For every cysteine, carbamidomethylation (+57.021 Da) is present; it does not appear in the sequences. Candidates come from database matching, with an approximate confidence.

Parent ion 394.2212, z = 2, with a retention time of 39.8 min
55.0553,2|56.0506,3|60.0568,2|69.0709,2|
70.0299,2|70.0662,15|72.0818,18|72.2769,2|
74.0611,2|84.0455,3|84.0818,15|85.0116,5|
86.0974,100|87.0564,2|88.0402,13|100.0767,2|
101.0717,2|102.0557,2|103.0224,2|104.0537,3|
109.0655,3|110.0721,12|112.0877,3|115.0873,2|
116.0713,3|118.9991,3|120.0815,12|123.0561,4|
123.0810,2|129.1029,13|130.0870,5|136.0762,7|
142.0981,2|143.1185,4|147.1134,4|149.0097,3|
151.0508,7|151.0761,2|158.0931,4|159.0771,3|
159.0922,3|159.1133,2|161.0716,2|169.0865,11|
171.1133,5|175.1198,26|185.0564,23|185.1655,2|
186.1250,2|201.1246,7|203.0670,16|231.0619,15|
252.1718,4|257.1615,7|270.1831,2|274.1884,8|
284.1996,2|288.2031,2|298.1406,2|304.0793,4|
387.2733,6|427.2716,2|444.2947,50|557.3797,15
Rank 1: DDLGLVR
Reliability: high, 98%
Modified residues: none; Elemental formula: C33H58N10O12; Error: +5.4 ppm; Cleavages seen: 5 of 6; Neutral mass: 786.428 Da; Order not fixed by the main ion series: none
Fragment matches:
175.1198	y1
274.1884	y2
387.2733	y3
444.2947	y4
557.3797	y5
231.0619	b2
158.0931	y1-NH3
257.1615	y2-NH3
427.2716	y4-NH3
88.0402	a1
203.0670	a2
143.1185	internal-LG-CO
171.1133	internal-LG
270.1831	internal-GLV
284.1996	internal-LGL
72.0818	Imm-V
86.0974	Imm-L/I
112.0877	Imm-R-NH3

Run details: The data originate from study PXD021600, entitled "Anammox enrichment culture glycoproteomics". Species in the dataset: Candidatus Kuenenia stuttgartensis and Candidatus Brocadia sapporoensis. Digest: trypsin. Tandem mass spectra were obtained on Q Exactive by means of HCD fragmentation.